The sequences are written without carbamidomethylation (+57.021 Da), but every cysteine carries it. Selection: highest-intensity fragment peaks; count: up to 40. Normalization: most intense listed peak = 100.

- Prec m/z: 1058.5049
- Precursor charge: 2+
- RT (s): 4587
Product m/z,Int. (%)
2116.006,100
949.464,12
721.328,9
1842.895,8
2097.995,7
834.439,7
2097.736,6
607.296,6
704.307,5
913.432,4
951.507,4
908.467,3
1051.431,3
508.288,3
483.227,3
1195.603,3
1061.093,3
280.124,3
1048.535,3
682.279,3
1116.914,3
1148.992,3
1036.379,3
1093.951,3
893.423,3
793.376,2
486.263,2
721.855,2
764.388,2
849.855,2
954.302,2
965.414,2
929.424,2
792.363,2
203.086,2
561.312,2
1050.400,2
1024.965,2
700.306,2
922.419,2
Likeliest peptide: LCYGLNAEFVDPTQITM(+15.99)K (prob. 99%)
Elemental formula: C93H146N22O30S2; Monoisotopic mass: 2115.0017 Da; Mass error: -3.0 ppm; Intensity explained: 66%; Cleavages seen: 8 of 17; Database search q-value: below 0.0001; Observed mass: 2114.995 Da; Order not fixed by the main ion series: L1-C2, Y3-L5, P12-K18
Annotation:
ion	m/z
b(5)	607.296
b(6)-NH3	704.307
b(6)	721.328
b(7)	792.363
y(7)	834.439
y(16)-NH3++	913.432
y(8)	949.464
y(9)	1048.535
y(10)	1195.603
y(16)	1842.895
parent	2116.006

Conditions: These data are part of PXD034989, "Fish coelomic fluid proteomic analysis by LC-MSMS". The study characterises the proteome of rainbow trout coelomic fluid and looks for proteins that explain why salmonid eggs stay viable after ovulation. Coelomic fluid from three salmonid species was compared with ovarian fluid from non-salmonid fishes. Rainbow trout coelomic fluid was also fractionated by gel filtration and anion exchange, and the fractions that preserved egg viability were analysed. The proteins underwent trypsin digestion. Instrument used: timsTOF Pro.